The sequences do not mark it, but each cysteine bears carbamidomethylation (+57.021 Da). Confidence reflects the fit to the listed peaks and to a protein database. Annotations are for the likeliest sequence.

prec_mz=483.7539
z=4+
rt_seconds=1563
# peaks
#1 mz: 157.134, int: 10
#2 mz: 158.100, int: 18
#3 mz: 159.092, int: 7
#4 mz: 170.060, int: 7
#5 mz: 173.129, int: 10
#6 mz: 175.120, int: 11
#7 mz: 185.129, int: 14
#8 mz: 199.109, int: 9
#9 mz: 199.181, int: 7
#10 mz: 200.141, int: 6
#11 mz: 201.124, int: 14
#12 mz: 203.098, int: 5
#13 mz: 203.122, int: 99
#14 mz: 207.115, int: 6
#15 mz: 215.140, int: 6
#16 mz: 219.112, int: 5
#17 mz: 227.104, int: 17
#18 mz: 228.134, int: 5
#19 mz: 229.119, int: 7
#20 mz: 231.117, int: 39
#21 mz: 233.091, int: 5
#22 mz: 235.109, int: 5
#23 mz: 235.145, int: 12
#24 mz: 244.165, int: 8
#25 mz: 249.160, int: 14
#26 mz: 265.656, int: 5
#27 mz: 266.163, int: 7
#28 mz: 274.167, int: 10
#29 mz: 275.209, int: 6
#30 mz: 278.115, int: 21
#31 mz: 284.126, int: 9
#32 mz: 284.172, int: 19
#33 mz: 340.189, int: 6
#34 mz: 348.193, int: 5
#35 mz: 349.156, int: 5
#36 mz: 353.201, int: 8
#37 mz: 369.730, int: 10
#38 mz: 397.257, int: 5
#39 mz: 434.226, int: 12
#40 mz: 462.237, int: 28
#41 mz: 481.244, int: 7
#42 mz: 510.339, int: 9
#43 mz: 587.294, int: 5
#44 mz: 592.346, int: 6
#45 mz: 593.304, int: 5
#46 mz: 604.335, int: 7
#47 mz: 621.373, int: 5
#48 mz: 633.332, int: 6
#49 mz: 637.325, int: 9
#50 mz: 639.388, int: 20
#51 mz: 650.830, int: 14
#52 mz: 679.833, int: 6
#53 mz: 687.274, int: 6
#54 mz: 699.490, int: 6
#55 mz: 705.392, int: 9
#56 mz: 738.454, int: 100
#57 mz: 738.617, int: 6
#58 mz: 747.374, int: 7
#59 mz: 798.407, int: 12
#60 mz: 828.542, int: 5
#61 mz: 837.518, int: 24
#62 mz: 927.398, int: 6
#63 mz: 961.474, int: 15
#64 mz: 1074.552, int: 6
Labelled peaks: 275.209 y2 +KK, 604.335 y5 +DDV, 798.407 y7 +GH, 961.474 y8 +Y, 481.244 y8^2+, 1074.552 y9 +I, 650.830 y11^2+ +PE, 434.226 y11^3+, 185.129 b2 +LA, 348.193 b3 +Y, 462.237 b4 +N, 593.304 y10-18^2+, 157.134 a2
Candidate sequences:
- LAYNIGPEIYGHDDVKK (prob. 0.99)
Modified residues: none
Calculated mass: 1930.9789 Da
Explained intensity: 18%
Backbone bonds with an ion: 9 of 16
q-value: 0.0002
Measured neutral mass: 1930.986 Da

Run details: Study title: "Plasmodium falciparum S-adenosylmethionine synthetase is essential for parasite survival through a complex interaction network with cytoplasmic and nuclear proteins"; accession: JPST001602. The study characterises S-adenosylmethionine synthetase (PfSAMS) of Plasmodium falciparum with a conditional knockdown and proximity-dependent biotin identification (BioID). Parasite lines expressing PfSAMS fused to GFP-BirA were biotin-labelled, and biotinylated proteins from schizonts or gametocytes were enriched on streptavidin and compared with controls to define the PfSAMS interaction network. Sample details: organism: Plasmodium falciparum; strain: NF54; extract: streptavidin pull-down of biotinylated proteins; method: nanoLC-MS/MS Orbitrap Exploris 480 DDA positive mode. The digest was prepared with trypsin. Method used for fragmentation: HCD.